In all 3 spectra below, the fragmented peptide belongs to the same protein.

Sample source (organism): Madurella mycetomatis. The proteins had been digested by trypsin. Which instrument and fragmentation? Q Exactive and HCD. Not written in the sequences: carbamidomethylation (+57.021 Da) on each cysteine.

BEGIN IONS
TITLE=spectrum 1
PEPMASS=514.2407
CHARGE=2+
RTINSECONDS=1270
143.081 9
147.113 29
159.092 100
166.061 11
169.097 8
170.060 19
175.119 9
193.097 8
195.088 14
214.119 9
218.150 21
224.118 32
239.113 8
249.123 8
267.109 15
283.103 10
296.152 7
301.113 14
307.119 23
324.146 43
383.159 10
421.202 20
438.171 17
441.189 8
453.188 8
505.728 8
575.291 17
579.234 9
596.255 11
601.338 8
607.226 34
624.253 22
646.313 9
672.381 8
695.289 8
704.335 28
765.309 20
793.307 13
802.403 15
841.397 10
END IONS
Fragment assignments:
* 147.113 = y1
* 218.150 = y2
* 575.291 = y5
* 704.335 = y6
* 841.397 = y7
* 421.202 = y7 2+
* 324.146 = b2
* 453.188 = b3
* 624.253 = b5
* 441.189 = b7 2+
* 607.226 = b5-NH3
* 793.307 = b6-NH3
* 296.152 = a2
* 596.255 = a5
* 505.728 = prec-NH3 2+
* 239.113 = internal HE-CO
* 267.109 = internal HE
* 283.103 = internal EGN-H2O
* 301.113 = internal EGN
* 438.171 = internal HEGN
* 159.092 = imm W
Shortlist:
1) WHEGNWAK (confidence 99%)

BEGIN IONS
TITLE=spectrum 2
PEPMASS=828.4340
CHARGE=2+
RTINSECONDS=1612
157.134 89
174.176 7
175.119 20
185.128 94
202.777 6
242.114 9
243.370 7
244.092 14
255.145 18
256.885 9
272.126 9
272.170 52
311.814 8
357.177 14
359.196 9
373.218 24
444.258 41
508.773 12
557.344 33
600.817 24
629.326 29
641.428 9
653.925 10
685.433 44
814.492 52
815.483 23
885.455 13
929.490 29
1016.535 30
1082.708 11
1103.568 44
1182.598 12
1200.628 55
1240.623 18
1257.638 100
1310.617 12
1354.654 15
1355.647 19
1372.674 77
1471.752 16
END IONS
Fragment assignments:
* 175.119 = y1
* 272.170 = y2
* 373.218 = y3
* 444.258 = y4
* 557.344 = y5
* 685.433 = y6
* 814.492 = y7
* 929.490 = y8
* 1016.535 = y9
* 508.773 = y9 2+
* 1103.568 = y10
* 1200.628 = y11
* 600.817 = y11 2+
* 1257.638 = y12
* 629.326 = y12 2+
* 1372.674 = y13
* 1471.752 = y14
* 185.128 = b2
* 255.145 = y2-NH3
* 1182.598 = y11-H2O
* 1240.623 = y12-NH3
* 1354.654 = y13-H2O
* 1355.647 = y13-NH3
* 157.134 = a2
* 242.114 = internal GPS
* 272.126 = internal VDG
Shortlist:
1) ALVDGPSSDEKLATPR (confidence 99%)

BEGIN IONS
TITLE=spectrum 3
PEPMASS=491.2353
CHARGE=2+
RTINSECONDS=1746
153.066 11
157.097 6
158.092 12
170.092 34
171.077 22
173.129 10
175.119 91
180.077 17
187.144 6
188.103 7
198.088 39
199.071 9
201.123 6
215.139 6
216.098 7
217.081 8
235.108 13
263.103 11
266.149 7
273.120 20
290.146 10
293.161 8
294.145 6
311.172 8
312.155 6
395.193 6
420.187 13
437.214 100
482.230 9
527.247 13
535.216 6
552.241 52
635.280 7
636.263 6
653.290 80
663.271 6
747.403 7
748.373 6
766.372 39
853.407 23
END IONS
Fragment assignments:
* 175.119 = y1
* 290.146 = y2
* 437.214 = y3
* 552.241 = y4
* 653.290 = y5
* 766.372 = y6
* 853.407 = y7
* 216.098 = b2
* 158.092 = y1-NH3
* 273.120 = y2-NH3
* 420.187 = y3-NH3
* 535.216 = y4-NH3
* 635.280 = y5-H2O
* 636.263 = y5-NH3
* 198.088 = b2-H2O
* 199.071 = b2-NH3
* 311.172 = b3-H2O
* 312.155 = b3-NH3
* 527.247 = b5-H2O
* 188.103 = a2
* 482.230 = prec-H2O 2+
* 173.129 = internal SL-CO
* 187.144 = internal LT-CO
* 201.123 = internal SL
* 215.139 = internal LT
* 217.081 = internal TD
* 235.108 = internal DF-CO
* 263.103 = internal DF
Shortlist:
1) QSLTDFDR (confidence 99%)

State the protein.
Large ribosomal subunit protein eL14 domain-containing protein (MMYC01_209028, A0A175VSM5).

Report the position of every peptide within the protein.
ALVDGPSSDEKLATPR (39-54), WHEGNWAK (94-101), QSLTDFDR (110-117).

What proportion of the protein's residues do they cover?
32 of the 142 residues, or 23%.